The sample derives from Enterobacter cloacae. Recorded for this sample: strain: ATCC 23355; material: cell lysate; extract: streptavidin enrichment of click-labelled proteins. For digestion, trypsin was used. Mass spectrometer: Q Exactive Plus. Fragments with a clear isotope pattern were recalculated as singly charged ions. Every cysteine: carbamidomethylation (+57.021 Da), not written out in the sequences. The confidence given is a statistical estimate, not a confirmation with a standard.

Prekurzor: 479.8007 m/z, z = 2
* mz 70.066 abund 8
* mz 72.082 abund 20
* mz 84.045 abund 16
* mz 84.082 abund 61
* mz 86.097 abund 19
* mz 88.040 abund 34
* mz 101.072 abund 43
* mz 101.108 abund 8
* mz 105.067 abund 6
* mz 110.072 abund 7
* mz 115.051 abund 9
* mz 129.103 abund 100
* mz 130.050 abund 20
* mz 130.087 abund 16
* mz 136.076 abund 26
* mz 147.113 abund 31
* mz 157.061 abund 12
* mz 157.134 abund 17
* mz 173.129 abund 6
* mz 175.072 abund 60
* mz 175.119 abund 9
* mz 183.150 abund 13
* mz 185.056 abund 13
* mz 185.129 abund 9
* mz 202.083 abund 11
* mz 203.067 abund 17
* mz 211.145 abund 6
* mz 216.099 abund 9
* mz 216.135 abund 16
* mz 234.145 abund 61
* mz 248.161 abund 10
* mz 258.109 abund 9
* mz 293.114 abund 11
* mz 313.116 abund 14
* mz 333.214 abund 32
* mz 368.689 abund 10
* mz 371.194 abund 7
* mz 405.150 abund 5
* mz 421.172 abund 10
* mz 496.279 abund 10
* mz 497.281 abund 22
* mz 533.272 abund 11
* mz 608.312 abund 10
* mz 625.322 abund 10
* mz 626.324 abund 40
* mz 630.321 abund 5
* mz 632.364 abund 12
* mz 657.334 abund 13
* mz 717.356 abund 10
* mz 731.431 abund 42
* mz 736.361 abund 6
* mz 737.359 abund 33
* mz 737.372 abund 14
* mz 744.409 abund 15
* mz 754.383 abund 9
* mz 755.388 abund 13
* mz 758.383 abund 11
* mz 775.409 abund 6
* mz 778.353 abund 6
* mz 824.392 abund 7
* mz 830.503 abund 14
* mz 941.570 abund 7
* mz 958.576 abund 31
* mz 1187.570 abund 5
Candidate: KVVAEAITK, 0.99
Mods: none
Theoretical neutral mass: 957.5859 Da
Bond coverage: 5 of 8
Species: Enterobacter cloacae
Measured neutral mass: 957.587 Da
Order taken from the database: A4-I7
Peaks accounted for: {"72.082": "imm V", "84.045": "imm E-H2O", "84.082": "imm K-NH3", "86.097": "imm L/I", "101.108": "a1", "129.103": "y1-H2O", "130.087": "y1-NH3", "147.113": "y1", "211.145": "b2-NH3", "248.161": "y2", "632.364": "y6", "731.431": "y7", "830.503": "y8"}